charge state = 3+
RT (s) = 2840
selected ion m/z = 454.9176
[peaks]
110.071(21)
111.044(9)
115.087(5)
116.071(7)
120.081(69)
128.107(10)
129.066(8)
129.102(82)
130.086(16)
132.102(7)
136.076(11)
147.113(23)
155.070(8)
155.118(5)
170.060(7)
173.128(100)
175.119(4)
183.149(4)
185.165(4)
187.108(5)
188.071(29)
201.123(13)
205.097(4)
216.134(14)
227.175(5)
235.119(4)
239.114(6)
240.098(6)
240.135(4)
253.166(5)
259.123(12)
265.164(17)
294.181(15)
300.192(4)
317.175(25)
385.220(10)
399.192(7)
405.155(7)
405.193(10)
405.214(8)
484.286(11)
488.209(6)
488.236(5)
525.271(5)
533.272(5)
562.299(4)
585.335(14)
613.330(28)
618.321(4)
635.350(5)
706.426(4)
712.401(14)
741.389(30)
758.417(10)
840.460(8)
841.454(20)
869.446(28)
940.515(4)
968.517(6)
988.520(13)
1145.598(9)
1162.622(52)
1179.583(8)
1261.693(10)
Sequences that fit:
1. TVIRDVEQQFK [secure, 99%]
Chemical formula: C60H99N17O19
Mass error: +0.5 ppm
Cleavages seen: 6 of 10
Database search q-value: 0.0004
Source protein: DNA replication licensing factor MCM6 (MCM6, Q14566)
Residues: 163-173
Labelled peaks:
120.081  imm. F
129.102  y1-H2O
130.086  y1-NH3
147.113  y1
173.128  a2
201.123  b2
294.181  y2
385.220  internal-IRD
405.214  y3-NH3
484.286  internal-VIRD
525.271  y8^2
533.272  y4-NH3
585.335  b5
1145.598  y9-NH3
1162.622  y9
1261.693  y10

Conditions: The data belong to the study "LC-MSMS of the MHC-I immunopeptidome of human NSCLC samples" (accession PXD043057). The sample is from Homo sapiens. Sample details: material: lung tumor tissue; clinical group: non-small cell lung carcinoma; extract: MHC class I immunoprecipitation (W6/32), eluted peptides. Enzyme: none (no digestion step). Instrument = orbitrap.